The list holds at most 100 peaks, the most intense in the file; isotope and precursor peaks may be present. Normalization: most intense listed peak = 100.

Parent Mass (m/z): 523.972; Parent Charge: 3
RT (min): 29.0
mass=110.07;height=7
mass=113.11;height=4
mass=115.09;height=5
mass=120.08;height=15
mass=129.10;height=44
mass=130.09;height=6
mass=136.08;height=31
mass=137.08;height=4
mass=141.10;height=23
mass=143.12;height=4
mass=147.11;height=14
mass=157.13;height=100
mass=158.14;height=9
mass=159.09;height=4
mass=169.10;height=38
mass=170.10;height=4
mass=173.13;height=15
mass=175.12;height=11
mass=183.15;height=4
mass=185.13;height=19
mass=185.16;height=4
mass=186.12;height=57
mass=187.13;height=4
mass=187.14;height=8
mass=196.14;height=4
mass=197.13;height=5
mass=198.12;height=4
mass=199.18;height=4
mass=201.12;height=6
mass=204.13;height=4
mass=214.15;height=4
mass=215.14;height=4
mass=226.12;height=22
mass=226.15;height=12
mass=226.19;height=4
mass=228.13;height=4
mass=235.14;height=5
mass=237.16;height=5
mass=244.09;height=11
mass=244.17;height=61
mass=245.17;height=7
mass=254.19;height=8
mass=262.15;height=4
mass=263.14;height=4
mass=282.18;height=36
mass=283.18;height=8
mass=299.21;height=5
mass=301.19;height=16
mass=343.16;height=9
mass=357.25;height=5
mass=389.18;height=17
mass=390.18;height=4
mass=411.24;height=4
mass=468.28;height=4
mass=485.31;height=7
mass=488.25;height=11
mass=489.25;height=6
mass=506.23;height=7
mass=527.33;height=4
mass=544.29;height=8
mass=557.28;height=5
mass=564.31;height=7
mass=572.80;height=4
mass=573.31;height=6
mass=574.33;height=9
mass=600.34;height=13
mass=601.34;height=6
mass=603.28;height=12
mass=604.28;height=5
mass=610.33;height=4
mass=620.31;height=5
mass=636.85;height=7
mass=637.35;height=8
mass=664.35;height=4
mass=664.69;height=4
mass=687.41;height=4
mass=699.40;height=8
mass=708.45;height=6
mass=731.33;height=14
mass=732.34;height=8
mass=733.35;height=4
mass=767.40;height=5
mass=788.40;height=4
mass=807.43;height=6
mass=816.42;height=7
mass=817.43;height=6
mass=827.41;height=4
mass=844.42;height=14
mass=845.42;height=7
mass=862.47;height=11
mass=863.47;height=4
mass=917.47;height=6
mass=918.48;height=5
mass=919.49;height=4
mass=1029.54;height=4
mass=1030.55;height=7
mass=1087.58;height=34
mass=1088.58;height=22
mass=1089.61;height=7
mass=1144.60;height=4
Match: AIIK(cam)PQYVDQIPK (confidence 70%) / something unlisted (confidence 30%)
Observed mass: 1568.894 Da
Identified fragments: 147.11 y1 | 244.17 y2 | 357.25 y3 | 485.31 y4 | 600.34 y5 | 699.40 y6 | 862.47 y7 | 1087.58 y9 | 544.29 y9²⁺ | 636.85 y10²⁺ | 185.13 b2 | 708.45 b6 | 129.10 y1-H2O | 130.09 y1-NH3 | 226.15 y2-H2O | 468.28 y4-NH3 | 282.18 b5-NH3²⁺ | 157.13 a2 | 343.16 int. VDQ | 389.18 int. PQY | 411.24 int. K(cam)PQ | 488.25 int. PQYV | 506.23 int. QYVD | 603.28 int. PQYVD | 731.33 int. PQYVDQ | 136.08 immonium Y | 137.08 immonium Y 13C | 158.14 a2 13C | 245.17 y2 13C | 390.18 int. PQY 13C | 489.25 int. PQYV 13C | 601.34 y5 13C | 604.28 int. PQYVD 13C | 637.35 y10²⁺ 13C | 732.34 int. PQYVDQ 13C | 863.47 y7 13C | 1088.58 y9 13C

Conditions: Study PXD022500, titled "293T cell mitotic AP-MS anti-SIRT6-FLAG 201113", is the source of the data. Sample organism: Homo sapiens. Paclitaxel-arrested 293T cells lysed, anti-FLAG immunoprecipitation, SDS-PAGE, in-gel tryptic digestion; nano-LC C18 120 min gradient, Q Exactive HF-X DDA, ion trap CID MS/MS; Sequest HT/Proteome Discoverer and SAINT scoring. The proteins underwent trypsin digestion. Acquired with HCD fragmentation.